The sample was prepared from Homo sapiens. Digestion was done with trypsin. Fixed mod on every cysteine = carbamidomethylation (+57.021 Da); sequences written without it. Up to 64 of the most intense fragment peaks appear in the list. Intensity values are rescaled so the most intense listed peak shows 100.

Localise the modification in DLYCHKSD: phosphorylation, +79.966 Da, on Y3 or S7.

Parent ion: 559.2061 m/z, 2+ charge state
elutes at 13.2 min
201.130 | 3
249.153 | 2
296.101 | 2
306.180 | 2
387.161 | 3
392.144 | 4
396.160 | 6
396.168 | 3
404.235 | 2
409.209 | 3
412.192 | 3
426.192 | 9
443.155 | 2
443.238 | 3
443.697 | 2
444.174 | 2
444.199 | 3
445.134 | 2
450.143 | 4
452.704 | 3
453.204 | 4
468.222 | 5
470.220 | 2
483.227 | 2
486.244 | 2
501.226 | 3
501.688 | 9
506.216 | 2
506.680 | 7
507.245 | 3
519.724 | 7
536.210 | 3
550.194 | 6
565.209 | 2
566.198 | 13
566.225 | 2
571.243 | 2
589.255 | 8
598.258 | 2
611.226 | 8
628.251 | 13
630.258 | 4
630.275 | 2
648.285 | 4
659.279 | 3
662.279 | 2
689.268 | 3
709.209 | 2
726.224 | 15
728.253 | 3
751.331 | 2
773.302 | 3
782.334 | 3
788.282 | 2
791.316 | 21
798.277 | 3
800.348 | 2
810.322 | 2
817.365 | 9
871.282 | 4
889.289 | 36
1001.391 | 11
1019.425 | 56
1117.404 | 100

The ions y4 at 566.198, y5 at 726.224 and b6 at 817.365 fit S7 and not Y3. With the modification at S7, the peptide reads DLYCHKS[Phospho]D.

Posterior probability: 99%
Interpreted peaks: {"y4": 566.198, "y5": 726.224, "y6": 889.289, "y7^2+": 501.688, "b5": 689.268, "b6": 817.365, "y4-H3PO4": 468.222, "y5-H3PO4": 628.251, "y6-H3PO4": 791.316, "y6-H2O": 871.282, "y6-H3PO4^2+": 396.160, "y7-H3PO4^2+": 452.704, "b6-NH3": 800.348, "b7-H3PO4^2+": 443.697, "prec-H2O^2+": 550.194, "prec": 1117.404, "internal-CHK": 426.192, "internal-YCHK": 589.255}